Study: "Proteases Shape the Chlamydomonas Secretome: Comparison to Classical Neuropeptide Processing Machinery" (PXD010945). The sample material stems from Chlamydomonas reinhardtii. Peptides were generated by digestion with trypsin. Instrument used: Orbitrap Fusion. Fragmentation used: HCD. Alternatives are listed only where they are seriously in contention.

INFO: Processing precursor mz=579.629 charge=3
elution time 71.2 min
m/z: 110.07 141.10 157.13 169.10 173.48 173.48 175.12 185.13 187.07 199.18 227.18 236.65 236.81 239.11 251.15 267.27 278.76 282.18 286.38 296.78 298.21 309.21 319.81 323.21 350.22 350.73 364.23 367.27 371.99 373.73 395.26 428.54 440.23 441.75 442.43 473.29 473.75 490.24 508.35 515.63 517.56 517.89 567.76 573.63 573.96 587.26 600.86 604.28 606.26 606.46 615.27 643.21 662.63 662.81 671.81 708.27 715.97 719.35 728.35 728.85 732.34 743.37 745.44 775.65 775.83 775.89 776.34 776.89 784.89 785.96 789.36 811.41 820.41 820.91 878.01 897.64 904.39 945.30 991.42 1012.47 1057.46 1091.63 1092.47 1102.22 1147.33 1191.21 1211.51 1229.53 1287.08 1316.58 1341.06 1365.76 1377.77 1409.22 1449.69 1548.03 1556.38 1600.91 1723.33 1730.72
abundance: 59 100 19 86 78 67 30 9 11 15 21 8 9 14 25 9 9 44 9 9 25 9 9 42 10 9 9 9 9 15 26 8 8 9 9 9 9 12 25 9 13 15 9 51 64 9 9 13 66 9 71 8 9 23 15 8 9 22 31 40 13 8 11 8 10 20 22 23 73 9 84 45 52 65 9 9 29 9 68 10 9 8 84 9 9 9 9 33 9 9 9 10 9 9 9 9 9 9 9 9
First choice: PAILLHTSDGGANWER (confidence 0.99)
Modifications: none; Formula: C76H117N23O24; Explained intensity: 70%; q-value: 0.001; From protein: Photosystem II stability/assembly factor (CHLRE_06g273700v5, A0A2K3DNI1); Species: Chlamydomonas reinhardtii; Residues the ladder does not order: G11-A12, W14-E15
Assignments:
110.07  immonium H
141.10  a2
157.13  AI-CO internal
169.10  b2
175.12  y1
185.13  AI internal
199.18  IL-CO internal
227.18  IL internal
239.11  HT internal
251.15  LH internal
282.18  b3
298.21  AIL internal
323.21  b6²⁺
364.23  LLH internal
367.27  a4
373.73  b7²⁺
395.26  b4
490.24  y3
508.35  b5
573.63  p-H2O³⁺
573.96  p-NH3³⁺
587.26  y4-NH3
604.28  y4
606.26  y11-H2O²⁺
615.27  y11²⁺
662.81  y12-H2O²⁺
671.81  y12²⁺
719.35  y13-H2O²⁺
728.35  y13²⁺
728.85  y13²⁺ 13C
732.34  y6
775.89  y14-H2O²⁺
784.89  y14²⁺
789.36  y7
811.41  y15-H2O²⁺
820.41  y15²⁺
820.91  y15²⁺ 13C
904.39  y8
991.42  y9
1092.47  y10
1211.51  y11-H2O
1229.53  y11